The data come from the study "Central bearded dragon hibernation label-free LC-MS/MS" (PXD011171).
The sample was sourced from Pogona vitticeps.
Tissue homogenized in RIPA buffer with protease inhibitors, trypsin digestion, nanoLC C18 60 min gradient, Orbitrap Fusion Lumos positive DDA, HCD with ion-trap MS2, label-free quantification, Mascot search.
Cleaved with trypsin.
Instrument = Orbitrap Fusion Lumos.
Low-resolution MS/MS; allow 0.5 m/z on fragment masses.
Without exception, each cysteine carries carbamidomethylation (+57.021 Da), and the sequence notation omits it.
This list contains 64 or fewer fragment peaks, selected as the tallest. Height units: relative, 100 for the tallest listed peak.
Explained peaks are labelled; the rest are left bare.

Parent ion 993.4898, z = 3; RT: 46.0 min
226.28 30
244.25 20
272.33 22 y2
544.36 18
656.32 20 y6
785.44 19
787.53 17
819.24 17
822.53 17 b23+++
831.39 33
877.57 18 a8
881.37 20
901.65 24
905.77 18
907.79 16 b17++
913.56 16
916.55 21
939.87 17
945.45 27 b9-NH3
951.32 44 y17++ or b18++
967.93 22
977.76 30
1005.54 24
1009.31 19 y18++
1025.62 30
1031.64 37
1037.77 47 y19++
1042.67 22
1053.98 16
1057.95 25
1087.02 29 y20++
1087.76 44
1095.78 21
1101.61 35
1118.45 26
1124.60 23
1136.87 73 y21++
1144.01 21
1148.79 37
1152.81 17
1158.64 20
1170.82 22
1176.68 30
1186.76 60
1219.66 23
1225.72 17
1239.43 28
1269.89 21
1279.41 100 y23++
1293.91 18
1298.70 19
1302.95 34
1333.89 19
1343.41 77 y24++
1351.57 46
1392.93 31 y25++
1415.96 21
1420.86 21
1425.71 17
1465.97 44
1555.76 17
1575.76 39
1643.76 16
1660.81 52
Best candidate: HGVKWVVVGDENYGEGSSREHAALEPR
Chance of being right: 90%
Elemental formula: C129H196N40O42
Cleavages seen: 11 of 26
Order not fixed by the main ion series: H1-G2, W5-V6, D10-S17, S18-H21, L24-E25, P26-R27